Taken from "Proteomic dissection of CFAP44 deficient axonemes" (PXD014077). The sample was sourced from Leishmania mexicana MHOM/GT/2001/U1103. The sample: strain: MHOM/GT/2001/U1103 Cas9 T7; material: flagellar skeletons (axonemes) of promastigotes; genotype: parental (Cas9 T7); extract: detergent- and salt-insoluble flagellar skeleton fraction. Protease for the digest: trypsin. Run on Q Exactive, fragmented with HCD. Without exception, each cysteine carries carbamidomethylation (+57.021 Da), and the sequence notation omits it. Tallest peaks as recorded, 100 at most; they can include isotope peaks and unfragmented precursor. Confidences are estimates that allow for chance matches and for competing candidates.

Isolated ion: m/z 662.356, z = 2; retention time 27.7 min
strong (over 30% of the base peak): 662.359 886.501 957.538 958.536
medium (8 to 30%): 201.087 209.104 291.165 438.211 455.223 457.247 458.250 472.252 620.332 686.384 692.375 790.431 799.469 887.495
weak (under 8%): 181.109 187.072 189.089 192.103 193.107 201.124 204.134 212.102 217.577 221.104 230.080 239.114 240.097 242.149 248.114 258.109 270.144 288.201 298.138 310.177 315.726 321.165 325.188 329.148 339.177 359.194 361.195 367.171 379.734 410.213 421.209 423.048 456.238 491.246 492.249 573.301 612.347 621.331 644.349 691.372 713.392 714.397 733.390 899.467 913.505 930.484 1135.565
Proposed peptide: AGTHASLLTPAER (confidence 99%)
Modifications: none
Elemental formula: C56H94N18O19
Theoretical neutral mass: 1322.6943 Da
Explained intensity: 51%
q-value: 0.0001
Species: Leishmania mexicana
What each peak is: 472.252 [y4], 573.301 [y5], 686.384 [y6], 799.469 [y7], 886.501 [y8], 957.538 [y9], 367.171 [b4], 438.211 [b5], 455.223 [y4-NH3], 212.102 [b3-H2O], 339.177 [a4], 410.213 [a5], 662.359 [prec^2], 270.144 [TPA internal], 298.138 [PAE internal], 958.536 [y9 13C]